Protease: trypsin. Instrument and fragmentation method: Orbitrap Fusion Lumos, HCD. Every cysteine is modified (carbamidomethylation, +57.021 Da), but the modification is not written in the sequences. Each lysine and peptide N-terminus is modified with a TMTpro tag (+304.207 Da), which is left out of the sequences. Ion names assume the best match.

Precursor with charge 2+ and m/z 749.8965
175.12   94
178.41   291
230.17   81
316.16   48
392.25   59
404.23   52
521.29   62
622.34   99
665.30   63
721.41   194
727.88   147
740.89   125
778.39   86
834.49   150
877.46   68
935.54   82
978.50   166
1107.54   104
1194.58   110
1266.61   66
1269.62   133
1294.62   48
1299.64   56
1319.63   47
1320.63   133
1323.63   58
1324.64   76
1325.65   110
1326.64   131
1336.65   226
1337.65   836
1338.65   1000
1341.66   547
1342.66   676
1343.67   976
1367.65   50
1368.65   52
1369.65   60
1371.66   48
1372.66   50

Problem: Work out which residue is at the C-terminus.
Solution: Arginine, R.

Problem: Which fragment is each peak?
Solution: 175.12 [y1 +R], 404.23 [y4 +ATG], 665.30 [y6 +TC], 778.39 [y7 +L], 877.46 [y8 +V], 978.50 [y9 +T], 1107.54 [y10 +E], 392.25 [b1 +S], 521.29 [b2 +E], 622.34 [b3 +T], 721.41 [b4 +V], 834.49 [b5 +L], 935.54 [b6 +T], 316.16 [y3-NH3], 740.89 [precursor-H2O^2]

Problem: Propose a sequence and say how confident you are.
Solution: {"SETVLTCATGR": "99%"}

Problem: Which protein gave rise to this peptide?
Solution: Integrin alpha-3 (ITGA3, P26006), residues 898 to 908.

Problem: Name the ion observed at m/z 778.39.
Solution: mz=778.39; ion=y7; description=the last 7 residues (LTCATGR), charge 1+

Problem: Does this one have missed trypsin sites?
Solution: No missed cleavages.

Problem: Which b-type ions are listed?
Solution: b1, b2, b3, b4, b5 and b6.